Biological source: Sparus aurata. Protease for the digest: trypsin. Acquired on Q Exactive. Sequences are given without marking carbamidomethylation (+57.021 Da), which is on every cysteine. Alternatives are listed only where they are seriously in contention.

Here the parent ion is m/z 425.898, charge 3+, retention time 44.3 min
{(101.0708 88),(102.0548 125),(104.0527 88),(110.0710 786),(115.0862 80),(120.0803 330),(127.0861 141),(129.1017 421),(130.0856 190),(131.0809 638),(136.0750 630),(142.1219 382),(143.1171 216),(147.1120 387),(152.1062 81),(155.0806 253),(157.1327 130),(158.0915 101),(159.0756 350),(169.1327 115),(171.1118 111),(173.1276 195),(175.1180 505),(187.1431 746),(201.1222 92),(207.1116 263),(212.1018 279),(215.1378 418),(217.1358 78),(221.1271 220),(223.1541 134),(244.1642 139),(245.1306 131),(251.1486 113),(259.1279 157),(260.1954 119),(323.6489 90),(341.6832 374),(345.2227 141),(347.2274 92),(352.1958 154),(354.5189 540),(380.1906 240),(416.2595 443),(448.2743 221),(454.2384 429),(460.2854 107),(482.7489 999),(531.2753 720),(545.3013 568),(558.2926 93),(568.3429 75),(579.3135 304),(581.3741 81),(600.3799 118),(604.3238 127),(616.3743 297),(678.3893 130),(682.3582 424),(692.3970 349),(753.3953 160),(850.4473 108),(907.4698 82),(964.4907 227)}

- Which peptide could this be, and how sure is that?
  1) ITPGGPAHEAGLR [99%]

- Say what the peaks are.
  482.75 y(10)++, 110.07 imm H, 187.14 a(2), 531.28 y(11)++, 545.30 y(5), 354.52 y(11)+++, 175.12 y(1), 416.26 y(4), 454.24 y(9)++, 682.36 y(6), 215.14 b(2), 341.68 y(6)++, 212.10 internal PGG, 155.08 internal PG, 380.19 internal PGGPA, 964.49 y(10), 143.12 internal GL-CO, 753.40 y(7), 127.09 internal PG-CO, 345.22 y(3), 102.05 imm E, 171.11 internal GL, 850.45 y(8), 158.09 y(1)-NH3, 907.47 y(9)